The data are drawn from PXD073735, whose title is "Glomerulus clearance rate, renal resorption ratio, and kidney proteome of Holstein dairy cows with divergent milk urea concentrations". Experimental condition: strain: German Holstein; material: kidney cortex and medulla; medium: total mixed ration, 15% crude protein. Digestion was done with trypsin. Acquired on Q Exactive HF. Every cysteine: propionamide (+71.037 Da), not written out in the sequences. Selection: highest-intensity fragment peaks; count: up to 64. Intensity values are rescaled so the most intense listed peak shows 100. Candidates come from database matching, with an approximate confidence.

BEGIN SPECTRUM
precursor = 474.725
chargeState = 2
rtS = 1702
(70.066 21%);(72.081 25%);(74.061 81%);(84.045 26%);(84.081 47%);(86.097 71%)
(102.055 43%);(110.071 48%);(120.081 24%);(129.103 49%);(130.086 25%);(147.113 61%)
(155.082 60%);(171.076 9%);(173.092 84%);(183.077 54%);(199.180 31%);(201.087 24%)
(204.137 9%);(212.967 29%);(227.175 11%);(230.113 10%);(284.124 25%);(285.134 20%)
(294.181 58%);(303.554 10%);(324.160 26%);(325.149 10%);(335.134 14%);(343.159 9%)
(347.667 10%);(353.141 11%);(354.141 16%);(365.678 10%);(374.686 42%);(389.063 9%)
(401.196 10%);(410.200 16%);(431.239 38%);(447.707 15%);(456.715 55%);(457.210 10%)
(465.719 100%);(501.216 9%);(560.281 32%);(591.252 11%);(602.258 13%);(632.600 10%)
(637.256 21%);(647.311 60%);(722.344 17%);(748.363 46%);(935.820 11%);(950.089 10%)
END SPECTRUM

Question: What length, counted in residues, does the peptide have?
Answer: It contains 8 residues.

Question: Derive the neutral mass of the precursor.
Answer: A neutral mass of 947.435 Da follows from (m/z − 1.00728) × 2.

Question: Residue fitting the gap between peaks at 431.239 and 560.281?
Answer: The step is 129.042; glutamate (E) has residue mass 129.043 and matches it.

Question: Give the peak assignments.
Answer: 74.061 = imm. T; 84.045 = imm. E-H2O; 84.081 = imm. K-NH3; 102.055 = a1; 110.071 = imm. H; 120.081 = imm. F; 129.103 = y1-H2O; 130.086 = y1-NH3; 147.113 = y1; 173.092 = a2; 183.077 = b2-H2O; 201.087 = b2; 284.124 = b3-H2O; 285.134 = HF internal; 294.181 = y2; 324.160 = y5^2; 354.141 = SEH internal; 365.678 = y6-H2O^2; 374.686 = y6^2; 401.196 = y7-H2O^2; 410.200 = y7^2; 431.239 = y3; 465.719 = prec-H2O^2; 560.281 = y4; 637.256 = b6-H2O; 647.311 = y5; 748.363 = y6

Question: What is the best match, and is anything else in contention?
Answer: EATSEHFK
Reliability: 99%

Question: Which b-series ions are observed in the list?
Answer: b2.

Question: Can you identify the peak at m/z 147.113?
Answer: Ion: y1. m/z: 147.113. Corresponds to the last residue (K), charge 1+.

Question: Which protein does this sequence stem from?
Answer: Vesicle-associated membrane protein 8 (VAMP8, Q3T0Y8), residues 51 to 58.

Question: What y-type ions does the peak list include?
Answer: y1, y2, y3, y4, y5, y6 and y7.